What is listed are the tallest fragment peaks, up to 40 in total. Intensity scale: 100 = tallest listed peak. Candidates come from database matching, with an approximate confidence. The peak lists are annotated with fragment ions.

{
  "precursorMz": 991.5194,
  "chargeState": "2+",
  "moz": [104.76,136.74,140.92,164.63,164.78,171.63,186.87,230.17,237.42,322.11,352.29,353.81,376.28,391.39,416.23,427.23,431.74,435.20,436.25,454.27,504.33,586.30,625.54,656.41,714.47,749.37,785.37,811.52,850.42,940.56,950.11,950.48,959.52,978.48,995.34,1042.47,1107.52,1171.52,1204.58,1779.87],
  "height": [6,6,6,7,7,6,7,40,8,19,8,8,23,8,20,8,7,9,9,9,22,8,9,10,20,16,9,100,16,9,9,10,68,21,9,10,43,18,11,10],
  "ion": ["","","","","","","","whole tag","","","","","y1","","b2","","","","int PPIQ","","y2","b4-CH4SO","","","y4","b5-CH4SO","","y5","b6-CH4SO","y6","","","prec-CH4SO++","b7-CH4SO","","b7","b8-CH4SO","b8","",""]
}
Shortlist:
1. [TMT6plex]-GEM[Oxidation]SYTQEPPIQK[TMT6plex] - 99%
Theoretical neutral mass: 1981.0232 Da; Matched intensity: 69%; Bond coverage: 6 of 12; Order not shown by the fragments: G1-E2, M3-Q7, P10-I11

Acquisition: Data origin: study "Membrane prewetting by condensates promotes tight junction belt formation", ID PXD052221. The sample was prepared from Canis lupus familiaris. Conditions of this sample: strain: MDCK-II. Proteolytic enzyme: trypsin. Spectra were acquired on Orbitrap Fusion Lumos.